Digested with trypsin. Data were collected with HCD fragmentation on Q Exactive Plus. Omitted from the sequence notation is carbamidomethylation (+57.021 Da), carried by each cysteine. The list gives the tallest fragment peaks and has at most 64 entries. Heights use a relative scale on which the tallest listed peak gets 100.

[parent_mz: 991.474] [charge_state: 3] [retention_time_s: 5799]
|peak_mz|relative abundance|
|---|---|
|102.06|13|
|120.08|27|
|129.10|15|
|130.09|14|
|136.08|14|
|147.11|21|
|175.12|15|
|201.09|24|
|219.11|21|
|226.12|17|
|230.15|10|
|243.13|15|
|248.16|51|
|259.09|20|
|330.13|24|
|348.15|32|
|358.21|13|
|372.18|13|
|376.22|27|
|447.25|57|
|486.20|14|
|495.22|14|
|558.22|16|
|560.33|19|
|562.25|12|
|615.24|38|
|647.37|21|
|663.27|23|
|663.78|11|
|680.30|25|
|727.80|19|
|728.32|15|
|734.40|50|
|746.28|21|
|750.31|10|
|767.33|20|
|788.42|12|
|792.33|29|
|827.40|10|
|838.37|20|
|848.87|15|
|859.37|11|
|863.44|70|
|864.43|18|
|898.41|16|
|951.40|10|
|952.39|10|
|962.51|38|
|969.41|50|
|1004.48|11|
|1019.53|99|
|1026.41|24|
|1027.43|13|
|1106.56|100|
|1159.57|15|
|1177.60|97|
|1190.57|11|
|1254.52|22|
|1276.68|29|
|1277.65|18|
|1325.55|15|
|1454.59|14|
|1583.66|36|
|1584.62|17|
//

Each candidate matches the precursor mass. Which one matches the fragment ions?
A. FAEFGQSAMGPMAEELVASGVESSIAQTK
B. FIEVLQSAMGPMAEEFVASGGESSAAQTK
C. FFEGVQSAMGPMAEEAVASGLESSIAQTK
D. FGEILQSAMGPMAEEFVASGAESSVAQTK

Candidate A: FAEFGQSAMGPMAEELVASGVESSIAQTK. Compare the matched b and y ions: 22 for A, 5 for B, 8 for C and 4 for D.

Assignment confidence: 99%
Fragment matches: 147.11 y1 | 248.16 y2 | 376.22 y3 | 447.25 y4 | 560.33 y5 | 647.37 y6 | 734.40 y7 | 863.44 y8 | 962.51 y9 | 1019.53 y10 | 1106.56 y11 | 1177.60 y12 | 1276.68 y13 | 219.11 b2 | 348.15 b3 | 495.22 b4 | 680.30 b6 | 767.33 b7 | 838.37 b8 | 969.41 b9 | 1254.52 b12 | 1454.59 b14 | 129.10 y1-H2O | 130.09 y1-NH3 | 230.15 y2-H2O | 358.21 y3-H2O | 663.27 b6-NH3 | 750.31 b7-NH3 | 951.40 b9-H2O | 952.39 b9-NH3 | 201.09 internal AE | 243.13 internal EL | 259.09 internal EE | 330.13 internal AEE | 372.18 internal EEL | 558.22 internal PMAEE | 102.06 imm. E | 120.08 imm. F